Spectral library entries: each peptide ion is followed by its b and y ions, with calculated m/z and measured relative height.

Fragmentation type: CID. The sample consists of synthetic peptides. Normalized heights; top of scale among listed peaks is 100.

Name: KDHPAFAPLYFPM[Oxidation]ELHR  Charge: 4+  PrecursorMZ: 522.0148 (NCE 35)
175.119; 5 y1
239.624; 1 b4++
244.129; 3 b2
266.802; 6 y6+++
275.143; 7 b5++
277.656; 1 y4++
288.817; 2 b8+++
312.178; 5 y2
315.825; 3 y7+++
326.512; 2 b9+++
348.677; 5 b6++
351.174; 2 y5++
370.180; 9 y8+++
381.188; 18 b3
384.195; 33 b7++
399.700; 52 y6++
407.874; 3 y9+++
425.262; 3 y3
429.889; 3 b11+++
432.722; 6 b8++
440.225; 91 y10+++
462.240; 4 b12+++
463.904; 11 y11+++
473.234; 19 y7++
478.241; 6 b4
489.264; 21 b9++
511.252; 10 b13+++
512.927; 19 y12+++
536.606; 3 y13+++
549.278; 7 b5
554.305; 21 y4
568.957; 55 y14+++
570.795; 49 b10++
591.961; 3 b15+++
611.308; 20 y9++
614.643; 5 y15+++
637.647; 7 b16+++
644.330; 29 b11++
652.986; 16 y16+++
659.834; 100 y10++
692.856; 2 b12++
695.353; 13 y11++
696.346; 9 b6
701.340; 5 y5
766.374; 2 b13++
767.383; 13 b7
768.887; 53 y12++
798.393; 27 y6
830.895; 2 b14++
852.932; 1 y14++
887.437; 1 b15++
945.461; 6 y7
1108.524; 2 y8

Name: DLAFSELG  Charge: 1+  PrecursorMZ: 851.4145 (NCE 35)
405.198; 2 y4
447.224; 3 b4
534.256; 3 b5
552.266; 5 y5
623.304; 4 y6
663.298; 31 b6
736.388; 3 y7
776.383; 100 b7

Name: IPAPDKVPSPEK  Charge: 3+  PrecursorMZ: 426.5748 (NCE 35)
147.113; 2 y1
187.108; 2 y3++
211.144; 4 b2
279.150; 17 y5++
282.181; 4 b3
311.682; 2 b6++
328.684; 10 y6++
361.216; 14 b7++
373.208; 3 y3
379.234; 1 b4
392.732; 2 y7++
409.742; 20 b8++
453.258; 2 b9++
460.240; 3 y4
494.261; 3 b5
498.772; 18 y9++
501.785; 3 b10++
534.290; 23 y10++
557.293; 28 y5
566.306; 4 b11++
582.817; 100 y11++
622.356; 7 b6
656.361; 2 y6
721.424; 4 b7

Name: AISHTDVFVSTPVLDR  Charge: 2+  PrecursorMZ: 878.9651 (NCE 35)
290.146; 2 y2
403.230; 5 y3
409.219; 2 b4
485.753; 2 b9++
502.298; 7 y4
510.267; 11 b5
599.351; 43 y5
625.294; 18 b6
700.399; 27 y6
724.362; 45 b7
734.396; 18 b14++
743.388; 27 y13++
786.904; 43 y14++
787.431; 89 y7
791.909; 7 b15++
843.446; 16 y15++
871.431; 23 b8
886.499; 39 y8
970.499; 43 b9
1033.568; 100 y9
1057.531; 18 b10
1132.636; 39 y10
1158.579; 5 b11
1247.663; 36 y11
1255.632; 7 b12
1348.711; 43 y12
1354.700; 7 b13
1467.784; 5 b14
1485.770; 5 y13
1582.811; 11 b15

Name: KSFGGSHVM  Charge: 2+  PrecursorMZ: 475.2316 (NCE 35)
150.058; 4 y1
216.134; 3 b2
249.127; 14 y2
351.172; 63 b7++
363.203; 1 b3
400.706; 100 b8++
420.224; 1 b4
530.239; 2 y5
564.278; 3 b6
587.261; 8 y6
701.337; 62 b7
734.329; 14 y7
800.405; 6 b8
821.361; 38 y8

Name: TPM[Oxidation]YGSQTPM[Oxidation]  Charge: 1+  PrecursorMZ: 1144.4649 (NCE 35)
364.154; 2 y3
492.212; 1 y4
509.206; 5 b4
566.228; 5 b5
579.244; 2 y5
636.266; 4 y6
653.260; 5 b6
781.319; 34 b7
799.329; 11 y7
882.366; 100 b8
946.365; 16 y8
979.419; 5 b9
1043.417; 4 y9

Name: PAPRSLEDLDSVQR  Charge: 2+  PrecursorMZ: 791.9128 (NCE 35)
303.178; 1 y2
402.246; 1 y3
422.251; 4 b4
433.722; 1 b8++
489.278; 93 y4
490.264; 17 b9++
509.283; 1 b5
547.777; 1 b10++
581.291; 1 y10++
591.293; 2 b11++
604.305; 6 y5
622.367; 2 b6
707.868; 16 y12++
717.389; 74 y6
743.386; 1 y13++
751.410; 18 b7
832.416; 17 y7
866.437; 81 b8
961.458; 4 y8
979.521; 5 b9
1074.543; 3 y9
1094.548; 100 b10
1161.575; 13 y10
1181.580; 3 b11
1280.648; 5 b12
1408.707; 10 b13